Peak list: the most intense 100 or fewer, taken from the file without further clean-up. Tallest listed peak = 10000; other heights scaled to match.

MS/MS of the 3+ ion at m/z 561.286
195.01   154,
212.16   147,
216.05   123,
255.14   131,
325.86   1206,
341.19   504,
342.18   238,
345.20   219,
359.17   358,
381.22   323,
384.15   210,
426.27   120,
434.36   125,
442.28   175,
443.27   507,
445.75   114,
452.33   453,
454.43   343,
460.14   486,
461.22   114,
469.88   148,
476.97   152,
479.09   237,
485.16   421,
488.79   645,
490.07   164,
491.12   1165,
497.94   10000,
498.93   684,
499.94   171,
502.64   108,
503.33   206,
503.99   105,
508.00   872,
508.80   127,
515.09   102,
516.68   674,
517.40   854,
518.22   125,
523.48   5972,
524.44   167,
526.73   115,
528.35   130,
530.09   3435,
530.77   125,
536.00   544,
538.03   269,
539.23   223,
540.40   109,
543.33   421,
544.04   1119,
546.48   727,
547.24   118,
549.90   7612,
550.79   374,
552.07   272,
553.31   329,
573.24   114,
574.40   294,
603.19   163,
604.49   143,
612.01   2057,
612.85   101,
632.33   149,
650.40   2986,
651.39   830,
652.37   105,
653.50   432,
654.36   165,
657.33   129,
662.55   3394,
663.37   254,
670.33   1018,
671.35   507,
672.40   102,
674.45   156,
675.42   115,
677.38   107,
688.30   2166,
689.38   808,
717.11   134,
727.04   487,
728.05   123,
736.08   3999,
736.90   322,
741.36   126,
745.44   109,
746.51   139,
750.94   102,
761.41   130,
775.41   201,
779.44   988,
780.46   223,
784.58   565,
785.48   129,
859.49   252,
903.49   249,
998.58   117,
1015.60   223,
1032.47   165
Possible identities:
* NPFTLDSKEPTASFK | 99%
Molecular formula: C76H116N18O25
Bond coverage: 10 of 14
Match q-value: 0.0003
Protein: Pyruvate:ferredoxin oxidoreductase (pfo, Q183B6)
Taxon: Clostridioides difficile
Measured neutral mass: 1680.836 Da
Order taken from the database: L5-D6, T11-A12, S13-K15
What each peak is:
325.86 → y6++
341.19 → b3-H2O
359.17 → b3
381.22 → y3
454.43 → y8++
460.14 → b4
461.22 → b4 iso1
491.12 → y13+++
497.94 → y9++
508.00 → b9-H2O++
523.48 → y14+++
553.31 → y5
612.01 → y11++
650.40 → y6
662.55 → y12++
670.33 → b6-H2O
688.30 → b6
689.38 → b6 iso1
736.08 → y13++
775.41 → b7
779.44 → y7
780.46 → y7 iso1
784.58 → y14++
903.49 → b8

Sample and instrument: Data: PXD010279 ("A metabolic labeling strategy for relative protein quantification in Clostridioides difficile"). Species of origin: Clostridioides difficile 630. Recorded for this sample: strain: 630Δerm; material: cells; extract: cytosolic protein fraction; medium: brain heart infusion (BHI) complex medium; time: late exponential phase; internal standard: 15N-labelled cells grown on 15N-CDCM. Proteolytic enzyme: trypsin. Fragmentation was carried out by CID, with LTQ Orbitrap Velos as the instrument. Fragment m/z values are accurate only to about 0.5.